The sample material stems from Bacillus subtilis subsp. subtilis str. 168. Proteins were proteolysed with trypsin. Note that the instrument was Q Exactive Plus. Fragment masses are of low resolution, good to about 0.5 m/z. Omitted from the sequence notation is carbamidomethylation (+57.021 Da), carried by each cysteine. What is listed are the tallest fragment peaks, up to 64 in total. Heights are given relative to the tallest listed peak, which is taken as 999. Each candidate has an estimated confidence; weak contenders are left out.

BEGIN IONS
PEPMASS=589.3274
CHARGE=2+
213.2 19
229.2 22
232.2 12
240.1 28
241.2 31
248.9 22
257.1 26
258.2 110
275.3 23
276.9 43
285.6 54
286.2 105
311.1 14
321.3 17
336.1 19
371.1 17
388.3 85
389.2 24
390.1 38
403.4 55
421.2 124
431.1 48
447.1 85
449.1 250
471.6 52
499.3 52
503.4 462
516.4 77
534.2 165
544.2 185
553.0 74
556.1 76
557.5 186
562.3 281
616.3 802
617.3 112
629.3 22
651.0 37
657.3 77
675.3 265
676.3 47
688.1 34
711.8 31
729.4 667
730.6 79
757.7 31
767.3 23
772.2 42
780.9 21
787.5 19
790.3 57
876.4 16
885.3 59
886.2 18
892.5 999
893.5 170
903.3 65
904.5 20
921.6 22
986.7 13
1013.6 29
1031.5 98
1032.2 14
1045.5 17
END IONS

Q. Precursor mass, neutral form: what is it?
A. A neutral mass of 1176.640 Da follows from (m/z − 1.00728) × 2.

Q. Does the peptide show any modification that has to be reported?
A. Nope.

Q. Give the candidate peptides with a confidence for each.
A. KRYINNNQK
Probability correct: 99%

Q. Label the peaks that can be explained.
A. y4 = 503.4, b5 = 675.3, b4-17 = 544.2, y2-17 = 258.2, b8 = 1031.5, y7(2+) = 447.1, b5-18 = 657.3, b7 = 903.3, b3-17 = 431.1, b5 isotope = 676.3, b8-18 = 1013.6, y2 = 275.3, b7 isotope = 904.5

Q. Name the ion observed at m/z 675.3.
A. Assignment for m/z 675.3: b5, i.e. the first 5 residues (KRYIN), charge 1+.

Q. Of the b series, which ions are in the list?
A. b5, b7 and b8.

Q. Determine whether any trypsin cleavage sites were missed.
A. The chain stayed uncut after K1 and R2, which makes 2.